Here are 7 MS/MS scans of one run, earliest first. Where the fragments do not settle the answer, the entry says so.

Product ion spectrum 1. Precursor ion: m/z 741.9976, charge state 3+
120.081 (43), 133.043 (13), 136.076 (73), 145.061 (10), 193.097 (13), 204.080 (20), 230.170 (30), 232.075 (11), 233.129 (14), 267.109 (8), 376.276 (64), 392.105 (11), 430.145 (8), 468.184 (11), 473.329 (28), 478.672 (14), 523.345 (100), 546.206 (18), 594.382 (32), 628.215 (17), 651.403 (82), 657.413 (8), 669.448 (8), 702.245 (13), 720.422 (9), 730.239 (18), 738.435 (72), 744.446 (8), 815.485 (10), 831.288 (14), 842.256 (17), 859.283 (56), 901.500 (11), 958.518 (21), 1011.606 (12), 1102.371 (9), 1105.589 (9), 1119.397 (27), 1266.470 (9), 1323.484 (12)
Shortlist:
1. C[+57.0215]AC[+57.0215]SNHEPYFGYSGAFK[+229.1629] - 0.99
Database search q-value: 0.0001 | Residues the ladder does not order: C1-A2, S4-H6
Fragment assignments: 376.276 -> y1+, 523.345 -> y2+, 594.382 -> y3+, 651.403 -> y4+, 738.435 -> y5+, 901.500 -> y6+, 958.518 -> y7+, 1105.589 -> y8+, 232.075 -> b2+, 392.105 -> b3+, 730.239 -> b6+, 859.283 -> b7+, 430.145 -> b7++, 478.672 -> b8++, 1119.397 -> b9+, 1266.470 -> b10+, 1323.484 -> b11+, 720.422 -> y5-H2O+, 842.256 -> b7-NH3+, 1102.371 -> b9-NH3+, 133.043 -> a1+, 204.080 -> a2+, 702.245 -> a6+, 831.288 -> a7+, 145.061 -> SG internal, 267.109 -> HE internal, 468.184 -> SNHE internal, 120.081 -> imm(F), 136.076 -> imm(Y), 230.170 -> cleaved tag

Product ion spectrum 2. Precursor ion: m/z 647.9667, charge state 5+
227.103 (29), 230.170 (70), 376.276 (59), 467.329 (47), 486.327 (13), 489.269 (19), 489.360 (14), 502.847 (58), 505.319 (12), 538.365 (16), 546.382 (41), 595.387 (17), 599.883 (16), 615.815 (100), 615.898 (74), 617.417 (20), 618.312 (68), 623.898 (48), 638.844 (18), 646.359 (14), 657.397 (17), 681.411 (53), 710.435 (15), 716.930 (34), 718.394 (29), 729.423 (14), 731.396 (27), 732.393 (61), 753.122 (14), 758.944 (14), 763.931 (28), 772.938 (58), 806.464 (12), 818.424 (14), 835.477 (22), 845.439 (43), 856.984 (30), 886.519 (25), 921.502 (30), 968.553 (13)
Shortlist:
1. [+229.1629]-C[+57.0215]VEISC[+57.0215]QK[+229.1629]PEIAN[+0.9840]GNAASLK[+229.1629]K[+229.1629] via the M+1 peak - 0.90
Residues the ladder does not order: C1-V2, P9-E10, S18-K20
Fragment assignments: 376.276 -> y1+, 467.329 -> y4++, 502.847 -> y5++, 538.365 -> y6++, 595.387 -> y7++, 623.898 -> y8++, 681.411 -> y9++, 716.930 -> y10++, 886.519 -> y13++, 710.435 -> y14+++, 753.122 -> y15+++, 806.464 -> y16+++, 835.477 -> y17+++, 489.269 -> b2+, 618.312 -> b3+, 731.396 -> b4+, 818.424 -> b5+, 732.393 -> b8++, 845.439 -> b10++, 227.103 -> PE internal, 486.327 -> QK[+229.1629] internal, 230.170 -> cleaved tag

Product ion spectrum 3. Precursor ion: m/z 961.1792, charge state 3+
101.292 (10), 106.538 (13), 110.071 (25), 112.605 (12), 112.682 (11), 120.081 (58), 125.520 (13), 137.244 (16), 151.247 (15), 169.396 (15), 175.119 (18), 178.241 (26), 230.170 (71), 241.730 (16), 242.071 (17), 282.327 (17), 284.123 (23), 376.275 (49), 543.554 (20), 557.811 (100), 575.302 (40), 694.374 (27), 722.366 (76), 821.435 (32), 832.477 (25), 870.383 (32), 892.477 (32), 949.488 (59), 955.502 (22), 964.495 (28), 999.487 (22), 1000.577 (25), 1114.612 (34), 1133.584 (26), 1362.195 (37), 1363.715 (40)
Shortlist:
1. [+229.1629]-GGSSGFVAGLSFLELDNPAGNK[+229.1629]ER via the M+1 peak - 0.90
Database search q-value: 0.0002 | Residues the ladder does not order: G1-G5, L10-D16, P18-A19, G20-E23
Fragment assignments: 175.119 -> y1+, 832.477 -> y5+, 1000.577 -> y7+, 1114.612 -> y8+, 557.811 -> y8++, 575.302 -> b5+, 722.366 -> b6+, 821.435 -> b7+, 892.477 -> b8+, 949.488 -> b9+, 694.374 -> a6+, 120.081 -> imm(F), 230.170 -> cleaved tag

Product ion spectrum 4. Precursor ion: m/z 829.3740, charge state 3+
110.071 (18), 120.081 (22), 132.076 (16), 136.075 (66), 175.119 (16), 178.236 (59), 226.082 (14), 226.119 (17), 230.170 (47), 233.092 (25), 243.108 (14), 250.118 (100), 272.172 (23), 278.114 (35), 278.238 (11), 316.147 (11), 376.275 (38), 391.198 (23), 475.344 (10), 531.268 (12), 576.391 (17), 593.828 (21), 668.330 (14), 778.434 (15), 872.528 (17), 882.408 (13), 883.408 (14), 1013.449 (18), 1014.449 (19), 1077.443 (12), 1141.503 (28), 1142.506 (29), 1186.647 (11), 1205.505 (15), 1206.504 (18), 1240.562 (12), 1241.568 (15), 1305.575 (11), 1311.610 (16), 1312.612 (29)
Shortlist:
1. NYINQYSDIAVQMM[+15.9949]MHMQPR - 0.35
2. NYINQYSDIAVQMMM[+15.9949]HMQPR - 0.35
3. NYINQYSDIAVQM[+15.9949]MMHMQPR - 0.20
The site of the modification is ambiguous.
Fragment assignments (first sequence): 175.119 -> y1+, 272.172 -> y2+, 531.268 -> y4+, 668.330 -> y5+, 1077.443 -> y8+, 1205.505 -> y9+, 278.114 -> b2+, 391.198 -> b3+, 882.408 -> y7-CH4SO+, 1013.449 -> y8-CH4SO+, 1141.503 -> y9-CH4SO+, 1311.610 -> y11-CH4SO+, 250.118 -> a2+, 110.071 -> imm(H), 136.075 -> imm(Y), 883.408 -> y7-CH4SO+ iso1, 1014.449 -> y8-CH4SO+ iso1, 1142.506 -> y9-CH4SO+ iso1, 1206.504 -> y9+ iso1

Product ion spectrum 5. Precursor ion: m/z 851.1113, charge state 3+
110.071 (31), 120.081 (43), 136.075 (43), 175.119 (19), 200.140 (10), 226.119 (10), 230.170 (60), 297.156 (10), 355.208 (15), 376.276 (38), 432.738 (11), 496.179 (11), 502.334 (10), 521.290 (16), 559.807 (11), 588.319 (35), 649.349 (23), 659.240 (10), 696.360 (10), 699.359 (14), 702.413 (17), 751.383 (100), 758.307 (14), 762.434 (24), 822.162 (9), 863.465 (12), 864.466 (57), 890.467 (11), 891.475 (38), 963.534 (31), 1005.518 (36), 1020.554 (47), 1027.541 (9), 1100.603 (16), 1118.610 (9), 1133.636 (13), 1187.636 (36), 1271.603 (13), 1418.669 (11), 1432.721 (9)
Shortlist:
1. [+229.1629]-YQQLENINMSGNNLAEILTR via the M+1 peak - 0.99
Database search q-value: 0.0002 | Residues the ladder does not order: Y1-Q2, N8-M9, G11-L14, A15-E16, I17-T19
Fragment assignments: 175.119 -> y1+, 502.334 -> y4+, 702.413 -> y6+, 1100.603 -> y10+, 1187.636 -> y11+, 1432.721 -> y13+, 521.290 -> b2+, 649.349 -> b3+, 762.434 -> b4+, 891.475 -> b5+, 1005.518 -> b6+, 1118.610 -> b7+, 136.075 -> imm(Y), 230.170 -> cleaved tag

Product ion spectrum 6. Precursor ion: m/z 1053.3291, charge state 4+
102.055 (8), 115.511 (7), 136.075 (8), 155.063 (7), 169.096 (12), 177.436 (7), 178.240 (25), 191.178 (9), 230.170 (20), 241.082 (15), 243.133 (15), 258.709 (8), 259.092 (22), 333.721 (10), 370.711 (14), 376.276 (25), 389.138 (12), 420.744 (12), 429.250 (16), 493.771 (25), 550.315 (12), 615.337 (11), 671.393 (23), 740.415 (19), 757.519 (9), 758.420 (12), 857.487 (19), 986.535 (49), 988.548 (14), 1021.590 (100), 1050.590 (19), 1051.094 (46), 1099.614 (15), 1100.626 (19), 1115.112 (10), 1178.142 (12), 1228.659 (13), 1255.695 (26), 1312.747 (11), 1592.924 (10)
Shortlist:
1. [+229.1629]-AAAVESVELEEEVIPALEPTETLLSEK[+229.1629]EMHVK[+229.1629] via the M+2 peak - 0.90
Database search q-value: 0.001 | Residues the ladder does not order: A1-E5, E11-I14, P15-L17, P19-V31
Fragment assignments: 376.276 -> y1+, 1050.590 -> y14++, 1115.112 -> y15++, 1255.695 -> y18++, 671.393 -> b5+, 758.420 -> b6+, 857.487 -> b7+, 986.535 -> b8+, 1099.614 -> b9+, 1228.659 -> b10+, 740.415 -> b6-H2O+, 102.055 -> imm(E), 230.170 -> cleaved tag, 1051.094 -> y14++ iso1, 1100.626 -> b9+ iso1

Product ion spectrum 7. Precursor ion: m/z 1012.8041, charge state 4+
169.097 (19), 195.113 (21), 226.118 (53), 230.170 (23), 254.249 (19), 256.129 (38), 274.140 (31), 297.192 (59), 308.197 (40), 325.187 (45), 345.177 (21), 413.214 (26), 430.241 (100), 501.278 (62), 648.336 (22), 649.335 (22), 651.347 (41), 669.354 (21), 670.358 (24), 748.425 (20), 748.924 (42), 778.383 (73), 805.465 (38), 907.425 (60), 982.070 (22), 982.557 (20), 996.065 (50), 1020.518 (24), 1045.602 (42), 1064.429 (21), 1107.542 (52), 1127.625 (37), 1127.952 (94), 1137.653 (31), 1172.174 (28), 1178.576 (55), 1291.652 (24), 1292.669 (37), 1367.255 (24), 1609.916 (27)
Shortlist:
1. TTAAPAGVPPLPQDLEFTK[+229.1629]LPNGLVIASLENYAPASR - 0.90
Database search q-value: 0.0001 | Residues the ladder does not order: T1-A3, P5-V8, P9-F17, T18-V25, N31-Y32, P34-R37
Fragment assignments: 430.241 -> y4+, 501.278 -> y5+, 778.383 -> y7+, 907.425 -> y8+, 1020.518 -> y9+, 1107.542 -> y10+, 1178.576 -> y11+, 1291.652 -> y12+, 1172.174 -> y20++, 274.140 -> b3+, 345.177 -> b4+, 669.354 -> b8+, 413.214 -> y4-NH3+, 256.129 -> b3-H2O+, 651.347 -> b8-H2O+, 169.097 -> AP internal, 195.113 -> PP internal, 226.118 -> PQ internal, 308.197 -> PPL internal, 325.187 -> LPN internal, 648.336 -> PPLPQD internal, 230.170 -> cleaved tag

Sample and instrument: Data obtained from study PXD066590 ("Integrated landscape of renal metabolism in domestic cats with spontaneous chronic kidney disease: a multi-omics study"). Organism of origin: Felis catus. Experimental condition: material: kidney medulla. Digestion protease: trypsin. Analysis was carried out on Orbitrap Fusion Lumos.